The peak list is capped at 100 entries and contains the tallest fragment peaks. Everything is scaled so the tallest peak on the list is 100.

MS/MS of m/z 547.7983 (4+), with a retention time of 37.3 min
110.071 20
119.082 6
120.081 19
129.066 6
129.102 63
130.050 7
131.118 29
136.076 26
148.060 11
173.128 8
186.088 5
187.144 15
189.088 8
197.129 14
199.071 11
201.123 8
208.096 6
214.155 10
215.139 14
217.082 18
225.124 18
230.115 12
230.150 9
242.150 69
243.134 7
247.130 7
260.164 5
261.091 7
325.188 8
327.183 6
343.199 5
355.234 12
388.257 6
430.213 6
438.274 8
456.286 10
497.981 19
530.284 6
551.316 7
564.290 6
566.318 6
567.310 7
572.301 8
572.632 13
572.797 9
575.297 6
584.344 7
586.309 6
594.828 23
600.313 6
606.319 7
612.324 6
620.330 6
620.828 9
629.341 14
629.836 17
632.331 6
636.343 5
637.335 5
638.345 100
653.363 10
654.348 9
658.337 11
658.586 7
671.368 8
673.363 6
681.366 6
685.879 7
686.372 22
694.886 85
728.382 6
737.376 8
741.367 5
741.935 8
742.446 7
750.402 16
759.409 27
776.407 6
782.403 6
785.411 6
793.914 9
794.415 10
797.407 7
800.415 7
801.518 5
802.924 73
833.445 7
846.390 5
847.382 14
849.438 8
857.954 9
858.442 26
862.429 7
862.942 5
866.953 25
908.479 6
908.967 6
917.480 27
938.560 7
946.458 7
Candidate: LQLTQSELSSYHRKEKQL
P(correct): 99%
PTMs: none | Elemental formula: C95H158N28O31 | Error: -0.3 ppm | Matched intensity: 66% | Bonds covered: 13 of 17 | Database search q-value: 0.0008 | Protein's organism: Homo sapiens | Measured neutral mass: 2187.164 Da
Peak annotations: [(110.071, "imm H"), (136.076, "imm Y"), (173.128, "int LS-28"), (187.144, "int LT-28"), (189.088, "int SE-28"), (197.129, "int LT-18"), (199.071, "int SE-18"), (201.123, "int LS"), (214.155, "a2"), (215.139, "int LT"), (217.082, "int SE"), (225.124, "b2-17"), (230.115, "int TQ"), (242.150, "b2"), (243.134, "y2-17"), (260.164, "y2"), (325.188, "int QLT-18"), (343.199, "int QLT"), (355.234, "b3"), (388.257, "y3"), (438.274, "b4-18"), (456.286, "b4"), (551.316, "y8^2"), (567.310, "b5-17"), (584.344, "b5"), (586.309, "y9-17^2"), (594.828, "y9^2"), (629.341, "y10-18^2"), (629.836, "y10-17^2"), (638.345, "y10^2"), (653.363, "b6-18"), (654.348, "b6-17"), (671.368, "b6"), (685.879, "y11-18^2"), (686.372, "b17^3"), (694.886, "y11^2"), (750.402, "y12-18^2"), (759.409, "y12^2"), (782.403, "b7-18"), (793.914, "y13-18^2"), (794.415, "y13-17^2"), (800.415, "b7"), (802.924, "y13^2"), (857.954, "y14-18^2"), (858.442, "y14-17^2"), (866.953, "y14^2"), (908.479, "y15-18^2"), (908.967, "y15-17^2"), (917.480, "y15^2"), (938.560, "y7")]

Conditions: Organisms in this study: Escherichia coli and Homo sapiens. Experimental condition: strain: A549; material: cells. No digest: the peptides were measured without adding a protease. The instrument in this experiment was Orbitrap Exploris 480; ions were fragmented by HCD.